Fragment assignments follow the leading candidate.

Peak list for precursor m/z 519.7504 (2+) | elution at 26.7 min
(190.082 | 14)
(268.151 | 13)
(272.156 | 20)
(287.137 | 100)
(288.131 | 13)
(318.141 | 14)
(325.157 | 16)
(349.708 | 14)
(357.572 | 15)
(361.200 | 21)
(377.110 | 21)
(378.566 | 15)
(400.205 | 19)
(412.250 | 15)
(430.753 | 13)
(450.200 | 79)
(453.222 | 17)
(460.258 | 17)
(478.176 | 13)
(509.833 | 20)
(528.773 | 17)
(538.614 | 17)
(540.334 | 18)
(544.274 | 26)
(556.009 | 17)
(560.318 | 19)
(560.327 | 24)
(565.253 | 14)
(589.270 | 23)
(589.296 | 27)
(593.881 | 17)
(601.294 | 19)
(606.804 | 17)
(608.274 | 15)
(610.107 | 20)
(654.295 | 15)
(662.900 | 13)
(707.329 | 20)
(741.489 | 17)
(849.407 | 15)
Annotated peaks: {"y2 +GN": 190.08, "y3 +P": 287.14, "y4 +Y": 450.20, "b5": 460.26, "b6 +E": 589.30, "b8 +YP": 849.41}
Candidate: AAAVFEYPGN (good)
PTMs: none; Monoisotopic mass: 1037.4818 Da; Precursor mass error: +4.3 ppm; Intensity explained: 30%; Bonds covered: 4 of 9; Observed mass: 1037.486 Da; Order not shown by the fragments: A1-F5, G9-N10

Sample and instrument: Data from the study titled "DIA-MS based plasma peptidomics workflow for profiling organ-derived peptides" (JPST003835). Sample: Mus musculus. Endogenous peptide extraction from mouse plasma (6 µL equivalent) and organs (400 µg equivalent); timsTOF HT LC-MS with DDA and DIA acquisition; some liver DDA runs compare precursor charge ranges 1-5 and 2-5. Sample conditions: material: liver; extract: endogenous peptide extract. Note that the peptides were measured with no protease digestion. Instrument | timsTOF HT.